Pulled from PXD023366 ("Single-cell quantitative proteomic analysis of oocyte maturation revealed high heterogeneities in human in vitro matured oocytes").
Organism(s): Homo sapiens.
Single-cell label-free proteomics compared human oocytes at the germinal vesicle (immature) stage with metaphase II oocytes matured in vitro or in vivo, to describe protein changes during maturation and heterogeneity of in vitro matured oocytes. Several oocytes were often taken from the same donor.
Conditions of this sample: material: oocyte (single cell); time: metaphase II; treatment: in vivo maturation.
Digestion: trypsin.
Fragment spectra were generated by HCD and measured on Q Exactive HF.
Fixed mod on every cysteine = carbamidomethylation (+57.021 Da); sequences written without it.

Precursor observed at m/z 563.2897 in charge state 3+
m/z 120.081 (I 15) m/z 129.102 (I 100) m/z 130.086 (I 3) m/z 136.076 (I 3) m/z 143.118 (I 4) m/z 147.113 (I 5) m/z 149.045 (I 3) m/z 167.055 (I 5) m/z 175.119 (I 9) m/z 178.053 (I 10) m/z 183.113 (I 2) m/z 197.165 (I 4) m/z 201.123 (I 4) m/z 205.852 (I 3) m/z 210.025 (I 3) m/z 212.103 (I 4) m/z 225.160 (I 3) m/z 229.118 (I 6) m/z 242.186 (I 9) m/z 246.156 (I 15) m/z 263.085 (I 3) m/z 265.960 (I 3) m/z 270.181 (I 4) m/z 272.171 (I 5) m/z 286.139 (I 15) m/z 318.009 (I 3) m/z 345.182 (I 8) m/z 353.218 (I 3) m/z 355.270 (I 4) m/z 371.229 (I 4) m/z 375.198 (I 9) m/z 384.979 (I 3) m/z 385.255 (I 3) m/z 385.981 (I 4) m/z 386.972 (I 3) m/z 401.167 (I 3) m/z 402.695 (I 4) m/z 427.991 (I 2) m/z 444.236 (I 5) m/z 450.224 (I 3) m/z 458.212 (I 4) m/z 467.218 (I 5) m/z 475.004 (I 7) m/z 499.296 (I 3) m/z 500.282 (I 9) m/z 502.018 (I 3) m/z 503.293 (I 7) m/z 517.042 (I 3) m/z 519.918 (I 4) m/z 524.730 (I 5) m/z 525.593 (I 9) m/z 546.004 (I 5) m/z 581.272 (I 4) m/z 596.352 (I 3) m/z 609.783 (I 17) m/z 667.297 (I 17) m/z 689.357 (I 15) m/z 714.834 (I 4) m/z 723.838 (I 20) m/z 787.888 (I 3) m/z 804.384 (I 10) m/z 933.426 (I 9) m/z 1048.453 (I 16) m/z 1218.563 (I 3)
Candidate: LKLDGLDEDGEKEAR (confidence 0.99)
PTMs: none
Monoisotopic mass: 1686.8424 Da
Explained intensity: 49%
Bonds covered: 13 of 14
Protein match: Alpha-2-macroglobulin receptor-associated protein (LRPAP1, P30533)
Measured neutral mass: 1686.847 Da
Order not shown by the fragments: G10-E11
Peak annotations: 723.838: y13^2, 609.783: y11^2, 667.297: y12^2, 1048.453: y9, 689.357: y6, 246.156: y2, 286.139: internal LDG, 804.384: y7, 933.426: y8, 175.119: y1, 242.186: b2, 375.198: y3, 525.593: y14^3, 345.182: y6^2, 503.293: y4, 229.118: internal LD, 524.730: y9^2, 467.218: y8^2, 355.270: b3, 201.123: internal LD-CO, 581.272: y10^2, 458.212: y8-H2O^2, 714.834: y13-H2O^2, 402.695: y7^2, 401.167: internal DGLD, 1218.563: y11, 787.888: y14^2, 225.160: b2-NH3